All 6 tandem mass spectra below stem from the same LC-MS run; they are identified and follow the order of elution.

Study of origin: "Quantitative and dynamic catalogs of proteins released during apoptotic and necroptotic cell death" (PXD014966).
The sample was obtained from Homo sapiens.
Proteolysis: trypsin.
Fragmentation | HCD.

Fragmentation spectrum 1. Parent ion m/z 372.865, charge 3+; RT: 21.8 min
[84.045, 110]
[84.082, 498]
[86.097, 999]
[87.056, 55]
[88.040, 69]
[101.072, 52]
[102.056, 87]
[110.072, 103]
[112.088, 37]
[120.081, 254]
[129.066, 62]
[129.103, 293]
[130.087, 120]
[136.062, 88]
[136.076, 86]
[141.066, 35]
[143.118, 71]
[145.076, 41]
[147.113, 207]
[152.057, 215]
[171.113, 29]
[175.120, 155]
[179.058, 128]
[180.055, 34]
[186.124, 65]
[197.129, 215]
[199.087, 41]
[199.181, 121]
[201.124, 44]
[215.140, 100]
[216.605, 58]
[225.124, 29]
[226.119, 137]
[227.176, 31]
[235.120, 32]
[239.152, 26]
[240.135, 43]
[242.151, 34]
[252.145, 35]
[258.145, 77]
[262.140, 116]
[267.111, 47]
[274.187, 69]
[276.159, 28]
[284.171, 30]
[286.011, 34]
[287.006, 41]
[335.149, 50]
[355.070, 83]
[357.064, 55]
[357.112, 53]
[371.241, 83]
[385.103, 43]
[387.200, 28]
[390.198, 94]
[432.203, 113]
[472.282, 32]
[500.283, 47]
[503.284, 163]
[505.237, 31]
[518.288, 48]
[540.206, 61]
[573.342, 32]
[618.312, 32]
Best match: KQPYDNPVR, probability 0.90
Chemical formula: C49H77N15O15
Bond coverage: 3 of 8
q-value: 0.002
Protein's organism: Homo sapiens
Interpreted peaks:
84.082 → imm(K-NH3)
175.120 → y1
84.045 → imm(Q-NH3)
136.076 → imm(Y)
371.241 → y3
88.040 → imm(D)
274.187 → y2
186.124 → y3++
87.056 → imm(N)
101.072 → imm(Q)
240.135 → b2-NH3
112.088 → imm(R-NH3)
239.152 → b2-H2O

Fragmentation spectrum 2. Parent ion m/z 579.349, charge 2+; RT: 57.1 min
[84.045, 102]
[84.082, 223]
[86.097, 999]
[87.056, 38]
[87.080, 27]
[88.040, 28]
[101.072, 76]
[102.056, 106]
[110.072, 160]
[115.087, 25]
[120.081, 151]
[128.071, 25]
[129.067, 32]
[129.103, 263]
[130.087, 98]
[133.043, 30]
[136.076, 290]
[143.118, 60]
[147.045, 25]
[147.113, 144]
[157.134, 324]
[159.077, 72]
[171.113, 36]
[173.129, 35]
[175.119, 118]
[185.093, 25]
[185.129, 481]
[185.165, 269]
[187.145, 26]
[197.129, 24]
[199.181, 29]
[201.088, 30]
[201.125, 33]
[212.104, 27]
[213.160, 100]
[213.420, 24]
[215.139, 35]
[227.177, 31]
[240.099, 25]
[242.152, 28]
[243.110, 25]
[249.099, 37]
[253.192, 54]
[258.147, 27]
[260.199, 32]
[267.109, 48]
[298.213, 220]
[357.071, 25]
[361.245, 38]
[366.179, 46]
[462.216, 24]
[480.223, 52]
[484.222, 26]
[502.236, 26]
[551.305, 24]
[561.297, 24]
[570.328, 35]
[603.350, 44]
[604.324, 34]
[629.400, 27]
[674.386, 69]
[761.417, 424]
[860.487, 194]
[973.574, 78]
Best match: ALLVSANQTLK, probability 0.99
Chemical formula: C51H92N14O16
Bond coverage: 8 of 10
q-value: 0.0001
Protein's organism: Homo sapiens
Interpreted peaks:
86.097 → imm(L/I)
185.129 → b2
761.417 → y7
157.134 → a2
185.165 → int. LV-CO
129.103 → y1-H2O
84.082 → imm(K-NH3)
298.213 → b3
860.487 → y8
147.113 → y1
84.045 → imm(Q-NH3)
213.160 → int. LV
130.087 → y1-NH3
973.574 → y9
101.072 → imm(Q)
159.077 → int. SA
674.386 → y6
603.350 → y5
361.245 → y3
87.056 → imm(N)
215.139 → int. TL
260.199 → y2
227.177 → int. LL
199.181 → int. LL-CO
258.147 → int. VSA
187.145 → int. TL-CO
243.110 → int. NQ
197.129 → int. TL-H2O

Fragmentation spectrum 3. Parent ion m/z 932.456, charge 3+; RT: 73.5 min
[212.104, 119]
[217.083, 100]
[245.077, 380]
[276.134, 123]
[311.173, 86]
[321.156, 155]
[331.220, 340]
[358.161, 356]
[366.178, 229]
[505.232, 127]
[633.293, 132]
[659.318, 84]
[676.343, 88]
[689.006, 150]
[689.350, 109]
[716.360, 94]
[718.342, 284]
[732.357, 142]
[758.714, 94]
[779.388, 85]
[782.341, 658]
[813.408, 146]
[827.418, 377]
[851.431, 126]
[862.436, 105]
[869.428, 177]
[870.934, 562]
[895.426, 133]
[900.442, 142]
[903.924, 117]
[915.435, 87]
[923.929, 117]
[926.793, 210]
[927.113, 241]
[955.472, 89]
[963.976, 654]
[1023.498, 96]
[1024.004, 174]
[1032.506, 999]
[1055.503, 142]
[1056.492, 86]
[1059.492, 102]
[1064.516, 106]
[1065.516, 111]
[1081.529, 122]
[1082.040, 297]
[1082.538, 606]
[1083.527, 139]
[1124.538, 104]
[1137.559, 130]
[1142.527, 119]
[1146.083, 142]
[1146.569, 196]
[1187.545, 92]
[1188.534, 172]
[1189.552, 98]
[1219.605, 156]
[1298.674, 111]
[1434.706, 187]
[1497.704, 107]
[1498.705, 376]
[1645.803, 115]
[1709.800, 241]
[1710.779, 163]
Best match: DEIFQVHWSPHNETILASSGTDRR, probability 0.90
Chemical formula: C121H183N37O40
Bond coverage: 9 of 23
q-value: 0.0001
Protein's organism: Homo sapiens
Interpreted peaks:
1032.506 → y18++
963.976 → y17++
1082.538 → y19++ isotope
870.934 → y16++
245.077 → b2
827.418 → y15++
358.161 → b3
331.220 → y2
1082.040 → y19++
1024.004 → y18-H2O++ isotope
1219.605 → y21++
813.408 → y21+++
1055.503 → b8
732.357 → b6
633.293 → b5
1137.559 → y20-NH3++
505.232 → b4
276.134 → int. FQ
1142.527 → b9
217.083 → a2
1023.498 → y18-H2O++
955.472 → y17-NH3++
Probably co-isolated: GPPNPNVEYIPFDEM[Oxidation]K (2+, m/z 931.94): b4 366.178, b7 676.343, y6 782.341, y7 895.426, b10 1081.529, y12 1497.704

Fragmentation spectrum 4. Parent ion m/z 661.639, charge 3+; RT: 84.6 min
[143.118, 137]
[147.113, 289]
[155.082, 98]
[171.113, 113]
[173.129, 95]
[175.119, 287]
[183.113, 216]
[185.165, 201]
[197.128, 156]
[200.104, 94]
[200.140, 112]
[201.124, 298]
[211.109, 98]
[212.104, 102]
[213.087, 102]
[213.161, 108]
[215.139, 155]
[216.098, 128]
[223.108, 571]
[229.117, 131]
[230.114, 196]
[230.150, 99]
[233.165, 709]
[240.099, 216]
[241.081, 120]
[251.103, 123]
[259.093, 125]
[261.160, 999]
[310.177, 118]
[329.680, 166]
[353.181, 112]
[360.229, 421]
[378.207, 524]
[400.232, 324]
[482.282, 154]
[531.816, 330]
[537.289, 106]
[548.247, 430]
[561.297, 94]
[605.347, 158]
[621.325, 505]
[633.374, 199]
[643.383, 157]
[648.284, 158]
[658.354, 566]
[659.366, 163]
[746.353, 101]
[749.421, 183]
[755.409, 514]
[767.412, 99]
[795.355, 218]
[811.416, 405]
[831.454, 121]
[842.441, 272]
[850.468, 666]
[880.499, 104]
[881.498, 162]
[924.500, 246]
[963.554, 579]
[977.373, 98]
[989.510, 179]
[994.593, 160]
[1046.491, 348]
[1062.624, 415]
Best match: NTENC[Carbamidomethyl]DFLFSPPEVTGR, probability 0.90
Chemical formula: C85H127N23O30S
Bond coverage: 7 of 16
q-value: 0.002
Protein's organism: Homo sapiens
Interpreted peaks:
658.354 → y6
378.207 → y7++
755.409 → y7
175.119 → y1
842.441 → y8
989.510 → y9
329.680 → y6++
216.098 → b2
977.373 → b8-NH3
561.297 → y5

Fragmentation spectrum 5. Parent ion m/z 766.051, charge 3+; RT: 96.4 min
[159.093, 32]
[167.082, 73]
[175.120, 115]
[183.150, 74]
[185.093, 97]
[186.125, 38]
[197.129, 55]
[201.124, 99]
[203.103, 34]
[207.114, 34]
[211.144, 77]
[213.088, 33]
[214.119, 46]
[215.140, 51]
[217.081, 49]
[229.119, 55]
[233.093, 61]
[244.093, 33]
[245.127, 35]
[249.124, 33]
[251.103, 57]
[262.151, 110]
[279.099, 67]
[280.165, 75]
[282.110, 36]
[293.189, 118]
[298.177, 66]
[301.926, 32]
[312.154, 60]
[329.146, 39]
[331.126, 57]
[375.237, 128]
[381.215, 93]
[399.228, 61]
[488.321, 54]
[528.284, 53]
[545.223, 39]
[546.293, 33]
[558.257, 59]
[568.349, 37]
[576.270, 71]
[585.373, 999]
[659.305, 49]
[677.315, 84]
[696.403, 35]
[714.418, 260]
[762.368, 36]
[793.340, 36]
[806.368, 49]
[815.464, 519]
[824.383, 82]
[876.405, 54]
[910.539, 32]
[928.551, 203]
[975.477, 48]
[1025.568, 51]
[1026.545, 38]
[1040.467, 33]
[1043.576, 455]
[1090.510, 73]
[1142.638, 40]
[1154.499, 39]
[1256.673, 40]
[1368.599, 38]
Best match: YDPSLTFSENVDLTEPIISR, probability 0.99
Chemical formula: C102H158N24O36
Bond coverage: 15 of 19
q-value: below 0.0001
Protein's organism: Homo sapiens
Interpreted peaks:
585.373 → y5
815.464 → y7
1043.576 → y9
714.418 → y6
928.551 → y8
375.237 → y3
293.189 → y5++
175.120 → y1
262.151 → y2
201.124 → int. SL
185.093 → int. PS
677.315 → b6
824.383 → b7
211.144 → int. PI
280.165 → int. PSL-H2O
183.150 → int. PI-CO
167.082 → int. PS-H2O
576.270 → b5
279.099 → b2
298.177 → int. PSL
399.228 → y7-H2O++
558.257 → b5-H2O
251.103 → a2
331.126 → int. SEN
197.129 → int. LT-H2O
229.119 → int. DL
488.321 → y4
1025.568 → y9-H2O
215.140 → int. LT
659.305 → b6-H2O
806.368 → b7-H2O
217.081 → int. SE
214.119 → int. NV
1256.673 → y11
1142.638 → y10
329.146 → int. NVD
1154.499 → b10
186.125 → int. NV-CO
1026.545 → y9-NH3
1368.599 → b12
568.349 → y5-NH3
696.403 → y6-H2O
245.127 → y2-NH3
249.124 → int. TF
213.088 → int. DP
1040.467 → b9
546.293 → int. PSLTF
244.093 → int. EN
910.539 → y8-H2O

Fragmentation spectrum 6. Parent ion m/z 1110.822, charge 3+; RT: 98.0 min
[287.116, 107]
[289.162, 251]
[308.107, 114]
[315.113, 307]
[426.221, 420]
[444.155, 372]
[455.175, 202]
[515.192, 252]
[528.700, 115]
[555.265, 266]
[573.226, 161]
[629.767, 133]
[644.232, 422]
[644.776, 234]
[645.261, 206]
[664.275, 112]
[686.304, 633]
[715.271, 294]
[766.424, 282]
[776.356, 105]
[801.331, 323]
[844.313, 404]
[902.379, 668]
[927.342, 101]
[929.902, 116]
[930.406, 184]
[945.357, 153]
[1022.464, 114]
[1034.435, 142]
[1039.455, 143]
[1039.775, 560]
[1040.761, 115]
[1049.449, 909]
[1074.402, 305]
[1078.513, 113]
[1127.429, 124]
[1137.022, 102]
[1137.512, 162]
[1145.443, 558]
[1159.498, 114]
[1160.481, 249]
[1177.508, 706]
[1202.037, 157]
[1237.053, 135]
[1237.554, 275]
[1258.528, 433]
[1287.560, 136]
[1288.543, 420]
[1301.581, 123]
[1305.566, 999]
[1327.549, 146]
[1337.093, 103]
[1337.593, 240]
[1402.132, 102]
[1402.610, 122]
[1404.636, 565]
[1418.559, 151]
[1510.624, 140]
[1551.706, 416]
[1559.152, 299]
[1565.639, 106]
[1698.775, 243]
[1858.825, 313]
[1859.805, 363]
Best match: LTPGC[Carbamidomethyl]EAEAETEAIC[Carbamidomethyl]FFVQQFTDMEHNR, probability 0.99
Chemical formula: C142H212N38O49S3
Bond coverage: 19 of 27
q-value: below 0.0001
Protein's organism: Homo sapiens
Interpreted peaks:
1305.566 → y10
1049.449 → y8
1177.508 → y9
902.379 → y7
686.304 → y5
1404.636 → y11
644.232 → int. PGC[Carbamidomethyl]EAE
426.221 → y3
1288.543 → b12
1551.706 → y12
444.155 → int. PGC[Carbamidomethyl]E
801.331 → y6
1858.825 → y14
315.113 → int. PGC[Carbamidomethyl]
1237.554 → y20++ isotope
555.265 → y4
515.192 → int. PGC[Carbamidomethyl]EA
289.162 → y2
1160.481 → y9-NH3
1698.775 → y13
1337.593 → y22++ isotope
644.776 → y10-NH3++
455.175 → int. C[Carbamidomethyl]FF
930.406 → y14++ isotope
1287.560 → y10-H2O
1237.053 → y20++
1301.581 → y21++
929.902 → y14++
308.107 → int. C[Carbamidomethyl]F
1159.498 → b11
776.356 → y12++
1337.093 → y22++
1137.022 → y18++